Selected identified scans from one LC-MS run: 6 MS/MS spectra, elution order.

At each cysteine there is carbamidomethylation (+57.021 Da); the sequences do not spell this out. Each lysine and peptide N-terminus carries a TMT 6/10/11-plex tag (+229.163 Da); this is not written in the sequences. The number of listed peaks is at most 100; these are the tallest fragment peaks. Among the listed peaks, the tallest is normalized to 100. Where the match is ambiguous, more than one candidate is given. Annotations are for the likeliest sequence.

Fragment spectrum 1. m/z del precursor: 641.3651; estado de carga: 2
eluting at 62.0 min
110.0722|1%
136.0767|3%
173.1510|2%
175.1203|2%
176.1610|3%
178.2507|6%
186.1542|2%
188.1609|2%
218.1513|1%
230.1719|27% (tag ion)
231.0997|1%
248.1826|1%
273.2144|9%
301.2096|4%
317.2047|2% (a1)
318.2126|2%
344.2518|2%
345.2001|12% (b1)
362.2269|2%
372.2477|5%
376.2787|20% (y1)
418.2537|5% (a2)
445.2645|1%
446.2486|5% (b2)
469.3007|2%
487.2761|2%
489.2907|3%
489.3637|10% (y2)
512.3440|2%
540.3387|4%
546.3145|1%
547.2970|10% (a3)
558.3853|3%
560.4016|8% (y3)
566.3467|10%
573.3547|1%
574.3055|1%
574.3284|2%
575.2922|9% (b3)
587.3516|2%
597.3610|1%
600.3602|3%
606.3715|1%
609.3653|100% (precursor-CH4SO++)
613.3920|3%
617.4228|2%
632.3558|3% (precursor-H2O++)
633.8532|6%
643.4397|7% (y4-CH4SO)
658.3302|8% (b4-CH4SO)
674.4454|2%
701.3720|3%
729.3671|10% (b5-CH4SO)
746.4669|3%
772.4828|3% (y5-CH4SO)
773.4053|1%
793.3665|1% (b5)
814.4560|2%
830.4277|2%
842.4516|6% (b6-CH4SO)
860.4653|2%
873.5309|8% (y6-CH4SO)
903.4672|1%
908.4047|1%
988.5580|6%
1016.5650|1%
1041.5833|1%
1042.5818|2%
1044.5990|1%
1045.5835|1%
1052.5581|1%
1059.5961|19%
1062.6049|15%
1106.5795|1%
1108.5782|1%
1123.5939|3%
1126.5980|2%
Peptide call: DTEM(ox)ALK (99%)
PTMs: oxidation on M4 | Intensity explained: 60% | Protein's organism: Desulfitobacterium hafniense | Observed mass: 1280.716 Da
Looks chimeric with: GASEQAGNTEEGALK/3 at m/z 640.68, with b3 445.2645, b4 574.3055, y4 617.4228, y5 746.4669, b6 773.4053, b7 830.4277

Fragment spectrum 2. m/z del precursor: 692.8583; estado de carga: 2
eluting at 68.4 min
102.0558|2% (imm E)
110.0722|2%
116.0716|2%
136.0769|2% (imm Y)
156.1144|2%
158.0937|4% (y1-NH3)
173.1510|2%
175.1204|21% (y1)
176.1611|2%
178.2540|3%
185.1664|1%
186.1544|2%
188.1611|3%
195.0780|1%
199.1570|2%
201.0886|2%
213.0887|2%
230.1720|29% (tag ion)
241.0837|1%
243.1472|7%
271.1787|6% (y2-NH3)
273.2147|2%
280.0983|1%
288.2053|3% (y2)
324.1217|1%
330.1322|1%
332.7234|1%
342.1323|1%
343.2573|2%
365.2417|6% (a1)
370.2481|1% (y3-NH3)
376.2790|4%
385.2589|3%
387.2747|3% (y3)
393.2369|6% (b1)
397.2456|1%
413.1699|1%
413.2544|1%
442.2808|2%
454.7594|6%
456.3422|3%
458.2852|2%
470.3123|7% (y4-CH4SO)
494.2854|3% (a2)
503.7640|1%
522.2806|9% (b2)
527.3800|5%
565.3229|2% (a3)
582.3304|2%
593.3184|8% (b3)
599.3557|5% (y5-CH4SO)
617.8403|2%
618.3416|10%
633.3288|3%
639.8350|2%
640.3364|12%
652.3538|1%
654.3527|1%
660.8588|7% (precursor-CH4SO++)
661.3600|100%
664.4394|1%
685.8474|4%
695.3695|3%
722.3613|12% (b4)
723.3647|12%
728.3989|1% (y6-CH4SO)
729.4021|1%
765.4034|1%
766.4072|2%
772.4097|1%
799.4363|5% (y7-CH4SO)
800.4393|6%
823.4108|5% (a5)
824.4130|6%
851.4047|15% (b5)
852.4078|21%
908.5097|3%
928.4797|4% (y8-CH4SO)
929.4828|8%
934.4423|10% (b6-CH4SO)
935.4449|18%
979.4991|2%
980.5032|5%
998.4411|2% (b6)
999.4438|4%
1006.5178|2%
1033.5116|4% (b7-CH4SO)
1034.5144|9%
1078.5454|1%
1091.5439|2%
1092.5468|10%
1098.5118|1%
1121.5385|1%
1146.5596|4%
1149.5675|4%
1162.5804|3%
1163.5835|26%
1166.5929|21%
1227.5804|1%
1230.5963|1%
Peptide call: YEAEEM(ox)VIR (99%)
PTMs: oxidation on M6 | Intensity explained: 32% | Protein's organism: Desulfitobacterium hafniense | Observed mass: 1383.702 Da

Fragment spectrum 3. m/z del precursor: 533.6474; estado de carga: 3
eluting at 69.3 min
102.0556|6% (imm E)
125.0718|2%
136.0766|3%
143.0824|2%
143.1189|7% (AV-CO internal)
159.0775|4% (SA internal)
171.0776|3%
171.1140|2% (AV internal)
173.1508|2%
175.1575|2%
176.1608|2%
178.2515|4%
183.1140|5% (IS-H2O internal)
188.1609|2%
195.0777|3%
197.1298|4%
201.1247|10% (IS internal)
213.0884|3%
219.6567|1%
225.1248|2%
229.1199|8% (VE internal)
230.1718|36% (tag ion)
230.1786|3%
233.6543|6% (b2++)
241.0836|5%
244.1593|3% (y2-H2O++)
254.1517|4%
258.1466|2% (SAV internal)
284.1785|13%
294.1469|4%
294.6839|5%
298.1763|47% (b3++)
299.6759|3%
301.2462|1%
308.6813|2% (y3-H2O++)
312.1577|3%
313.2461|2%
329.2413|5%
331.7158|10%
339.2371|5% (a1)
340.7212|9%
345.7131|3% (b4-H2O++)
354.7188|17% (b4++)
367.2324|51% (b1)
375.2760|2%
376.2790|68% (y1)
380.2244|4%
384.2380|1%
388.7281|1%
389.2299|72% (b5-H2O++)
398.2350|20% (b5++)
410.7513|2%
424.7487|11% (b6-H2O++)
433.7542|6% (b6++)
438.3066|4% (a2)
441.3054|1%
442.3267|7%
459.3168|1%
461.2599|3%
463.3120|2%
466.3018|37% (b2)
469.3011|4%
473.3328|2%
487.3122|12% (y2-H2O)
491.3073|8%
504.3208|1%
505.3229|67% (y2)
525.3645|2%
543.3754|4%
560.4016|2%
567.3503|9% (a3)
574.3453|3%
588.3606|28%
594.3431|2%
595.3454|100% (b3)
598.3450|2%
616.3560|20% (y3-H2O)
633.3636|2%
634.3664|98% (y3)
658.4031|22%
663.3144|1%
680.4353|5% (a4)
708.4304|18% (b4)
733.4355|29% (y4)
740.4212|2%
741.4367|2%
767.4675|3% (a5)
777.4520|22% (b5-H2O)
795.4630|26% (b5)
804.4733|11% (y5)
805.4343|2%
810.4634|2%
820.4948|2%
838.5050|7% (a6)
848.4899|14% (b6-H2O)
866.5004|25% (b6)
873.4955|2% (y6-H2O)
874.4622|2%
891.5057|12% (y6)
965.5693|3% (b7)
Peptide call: HVEISAVEEK (99%)
PTMs: only the fixed ones | Intensity explained: 81% | Protein's organism: Desulfitobacterium hafniense | Observed mass: 1597.920 Da

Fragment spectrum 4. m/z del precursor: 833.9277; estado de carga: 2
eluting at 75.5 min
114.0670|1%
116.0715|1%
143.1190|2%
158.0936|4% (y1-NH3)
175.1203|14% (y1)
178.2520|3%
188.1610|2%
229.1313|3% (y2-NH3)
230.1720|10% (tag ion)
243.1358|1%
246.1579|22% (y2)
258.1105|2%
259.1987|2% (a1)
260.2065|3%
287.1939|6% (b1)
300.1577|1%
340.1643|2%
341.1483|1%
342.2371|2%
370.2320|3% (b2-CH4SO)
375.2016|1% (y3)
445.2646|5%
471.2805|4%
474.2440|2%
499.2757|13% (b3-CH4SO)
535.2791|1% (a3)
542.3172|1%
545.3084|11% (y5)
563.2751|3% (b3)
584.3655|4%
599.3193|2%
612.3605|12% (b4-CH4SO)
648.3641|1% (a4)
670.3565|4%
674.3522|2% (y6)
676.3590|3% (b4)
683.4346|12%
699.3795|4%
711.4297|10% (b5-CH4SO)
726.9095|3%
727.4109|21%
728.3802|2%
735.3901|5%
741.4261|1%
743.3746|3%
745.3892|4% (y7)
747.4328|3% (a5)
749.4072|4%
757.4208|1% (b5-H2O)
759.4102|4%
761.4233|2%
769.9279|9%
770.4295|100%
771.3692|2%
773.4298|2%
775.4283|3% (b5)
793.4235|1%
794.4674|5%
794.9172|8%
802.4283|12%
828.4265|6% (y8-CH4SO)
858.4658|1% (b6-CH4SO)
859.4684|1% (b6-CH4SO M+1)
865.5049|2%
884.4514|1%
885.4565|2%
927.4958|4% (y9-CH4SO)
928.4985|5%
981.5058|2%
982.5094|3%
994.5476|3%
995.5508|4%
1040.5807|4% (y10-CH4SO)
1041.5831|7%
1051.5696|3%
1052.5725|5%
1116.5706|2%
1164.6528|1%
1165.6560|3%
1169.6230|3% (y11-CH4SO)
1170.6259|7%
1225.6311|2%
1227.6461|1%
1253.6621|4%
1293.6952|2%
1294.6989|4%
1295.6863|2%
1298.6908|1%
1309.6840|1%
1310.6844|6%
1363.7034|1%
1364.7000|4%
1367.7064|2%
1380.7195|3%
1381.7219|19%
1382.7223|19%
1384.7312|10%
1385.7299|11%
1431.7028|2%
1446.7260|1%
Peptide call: GM(ox)ELVM(ox)AEGLEAR (90%)
PTMs: oxidation on M2 and oxidation on M6 | Intensity explained: 28% | Protein's organism: Desulfitobacterium hafniense | Observed mass: 1665.841 Da

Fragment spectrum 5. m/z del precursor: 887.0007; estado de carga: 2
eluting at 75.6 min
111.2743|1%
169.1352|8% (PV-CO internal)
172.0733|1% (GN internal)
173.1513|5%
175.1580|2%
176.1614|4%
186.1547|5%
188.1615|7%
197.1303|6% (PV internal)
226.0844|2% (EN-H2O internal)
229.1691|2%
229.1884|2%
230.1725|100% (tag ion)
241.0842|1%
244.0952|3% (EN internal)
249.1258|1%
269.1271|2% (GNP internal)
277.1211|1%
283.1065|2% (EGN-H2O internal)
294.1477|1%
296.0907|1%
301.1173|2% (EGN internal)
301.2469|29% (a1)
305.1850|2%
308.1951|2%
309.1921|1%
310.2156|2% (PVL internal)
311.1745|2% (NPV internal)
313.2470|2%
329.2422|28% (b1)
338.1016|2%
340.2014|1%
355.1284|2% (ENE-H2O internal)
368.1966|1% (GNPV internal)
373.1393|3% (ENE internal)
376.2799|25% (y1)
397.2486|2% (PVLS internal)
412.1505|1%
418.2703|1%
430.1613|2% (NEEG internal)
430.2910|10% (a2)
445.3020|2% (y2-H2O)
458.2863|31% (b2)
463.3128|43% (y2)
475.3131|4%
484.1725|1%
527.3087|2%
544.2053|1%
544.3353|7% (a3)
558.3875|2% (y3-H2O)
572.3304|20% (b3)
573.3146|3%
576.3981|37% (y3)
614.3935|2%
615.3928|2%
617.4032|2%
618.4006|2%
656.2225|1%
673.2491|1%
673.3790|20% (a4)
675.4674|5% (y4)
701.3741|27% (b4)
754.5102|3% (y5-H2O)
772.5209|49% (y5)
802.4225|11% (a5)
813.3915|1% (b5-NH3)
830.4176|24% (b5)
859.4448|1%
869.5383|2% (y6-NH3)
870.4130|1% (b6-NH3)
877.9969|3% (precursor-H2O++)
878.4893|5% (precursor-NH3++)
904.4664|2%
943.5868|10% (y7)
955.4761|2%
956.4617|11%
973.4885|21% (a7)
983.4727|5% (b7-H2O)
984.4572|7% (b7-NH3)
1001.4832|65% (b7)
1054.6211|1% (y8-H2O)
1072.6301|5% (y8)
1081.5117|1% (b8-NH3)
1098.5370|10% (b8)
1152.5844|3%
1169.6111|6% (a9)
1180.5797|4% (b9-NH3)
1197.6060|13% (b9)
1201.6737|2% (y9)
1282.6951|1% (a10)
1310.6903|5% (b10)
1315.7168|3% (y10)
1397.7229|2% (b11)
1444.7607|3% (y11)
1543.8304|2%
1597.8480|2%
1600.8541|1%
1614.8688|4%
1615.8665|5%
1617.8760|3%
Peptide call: VENEEGNPVLSK (99%)
PTMs: only the fixed ones | Intensity explained: 87% | Protein's organism: Desulfitobacterium hafniense | Observed mass: 1771.987 Da

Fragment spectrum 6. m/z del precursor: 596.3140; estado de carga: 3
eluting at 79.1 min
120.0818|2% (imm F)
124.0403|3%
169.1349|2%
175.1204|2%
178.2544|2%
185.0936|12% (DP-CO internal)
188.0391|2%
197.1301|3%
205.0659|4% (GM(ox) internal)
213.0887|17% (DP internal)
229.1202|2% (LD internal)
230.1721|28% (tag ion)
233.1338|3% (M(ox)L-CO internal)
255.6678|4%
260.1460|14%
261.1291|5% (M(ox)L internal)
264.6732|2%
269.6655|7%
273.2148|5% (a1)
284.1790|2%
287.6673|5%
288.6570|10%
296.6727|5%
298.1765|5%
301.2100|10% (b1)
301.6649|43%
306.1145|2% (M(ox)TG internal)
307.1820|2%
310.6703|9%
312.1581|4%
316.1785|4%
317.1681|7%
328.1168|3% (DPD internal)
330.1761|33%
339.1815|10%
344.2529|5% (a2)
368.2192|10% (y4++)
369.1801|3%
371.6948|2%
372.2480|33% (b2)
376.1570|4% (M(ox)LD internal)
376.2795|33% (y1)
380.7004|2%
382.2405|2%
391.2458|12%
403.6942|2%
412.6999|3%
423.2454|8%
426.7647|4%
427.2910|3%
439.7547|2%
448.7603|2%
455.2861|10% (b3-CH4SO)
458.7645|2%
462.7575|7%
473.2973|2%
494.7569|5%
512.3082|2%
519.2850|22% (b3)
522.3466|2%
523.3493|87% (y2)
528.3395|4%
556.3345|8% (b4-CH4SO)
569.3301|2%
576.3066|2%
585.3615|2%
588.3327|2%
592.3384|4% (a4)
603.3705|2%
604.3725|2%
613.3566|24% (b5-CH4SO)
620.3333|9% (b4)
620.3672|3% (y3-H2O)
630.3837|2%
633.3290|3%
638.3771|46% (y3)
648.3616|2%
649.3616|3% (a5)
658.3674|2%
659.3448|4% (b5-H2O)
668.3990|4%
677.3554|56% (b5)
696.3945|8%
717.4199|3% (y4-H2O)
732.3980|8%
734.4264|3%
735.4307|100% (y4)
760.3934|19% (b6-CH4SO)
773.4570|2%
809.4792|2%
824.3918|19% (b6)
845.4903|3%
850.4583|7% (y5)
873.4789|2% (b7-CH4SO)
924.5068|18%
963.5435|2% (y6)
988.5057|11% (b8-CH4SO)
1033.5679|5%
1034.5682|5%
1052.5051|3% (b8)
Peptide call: AAM(ox)TGM(ox)LDPDFK (99%)
PTMs: oxidation on M3 and oxidation on M6 | Intensity explained: 65% | Protein's organism: Desulfitobacterium hafniense | Observed mass: 1785.920 Da

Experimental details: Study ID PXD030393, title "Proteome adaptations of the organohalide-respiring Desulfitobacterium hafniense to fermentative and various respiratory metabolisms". The sample derives from Desulfitobacterium hafniense DCB-2. The enzyme used for digestion was trypsin. For these measurements the instrument was Orbitrap Fusion Lumos and fragmentation was done by HCD.